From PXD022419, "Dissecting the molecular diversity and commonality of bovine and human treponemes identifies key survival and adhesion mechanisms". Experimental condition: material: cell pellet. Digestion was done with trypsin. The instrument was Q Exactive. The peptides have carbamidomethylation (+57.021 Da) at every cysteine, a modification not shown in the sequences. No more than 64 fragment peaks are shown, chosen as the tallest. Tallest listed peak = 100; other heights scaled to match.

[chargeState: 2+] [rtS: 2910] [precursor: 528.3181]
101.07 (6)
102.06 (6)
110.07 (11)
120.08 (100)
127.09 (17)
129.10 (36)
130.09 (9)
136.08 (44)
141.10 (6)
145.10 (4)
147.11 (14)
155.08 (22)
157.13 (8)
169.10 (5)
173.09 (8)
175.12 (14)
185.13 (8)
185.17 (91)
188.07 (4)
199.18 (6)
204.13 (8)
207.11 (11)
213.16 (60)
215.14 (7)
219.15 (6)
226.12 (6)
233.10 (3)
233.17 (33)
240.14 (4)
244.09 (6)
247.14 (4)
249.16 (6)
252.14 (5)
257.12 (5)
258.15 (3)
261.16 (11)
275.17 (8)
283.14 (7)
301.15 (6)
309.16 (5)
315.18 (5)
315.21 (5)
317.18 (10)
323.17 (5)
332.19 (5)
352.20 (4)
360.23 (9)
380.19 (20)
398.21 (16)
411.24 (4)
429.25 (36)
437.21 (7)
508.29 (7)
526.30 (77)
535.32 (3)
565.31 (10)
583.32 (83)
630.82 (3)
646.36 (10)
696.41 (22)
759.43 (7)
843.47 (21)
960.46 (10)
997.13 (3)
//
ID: LVFLGPPGAGK [secure, 99%]
Molecular formula: C51H82N12O12 | Bonds covered: 9 of 10 | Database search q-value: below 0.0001
Identified fragments:
147.11	y1
204.13	y2
275.17	y3
332.19	y4
429.25	y5
526.30	y6
583.32	y7
696.41	y8
843.47	y9
213.16	b2
360.23	b3
129.10	y1-H2O
130.09	y1-NH3
258.15	y3-NH3
185.17	a2
127.09	internal-GP-CO
155.08	internal-GP
219.15	internal-VF-CO
226.12	internal-PGA
233.17	internal-FL-CO
247.14	internal-VF
252.14	internal-GPP
261.16	internal-FL
283.14	internal-PGAG
309.16	internal-GPPG
323.17	internal-PPGA
380.19	internal-PPGAG
120.08	imm. F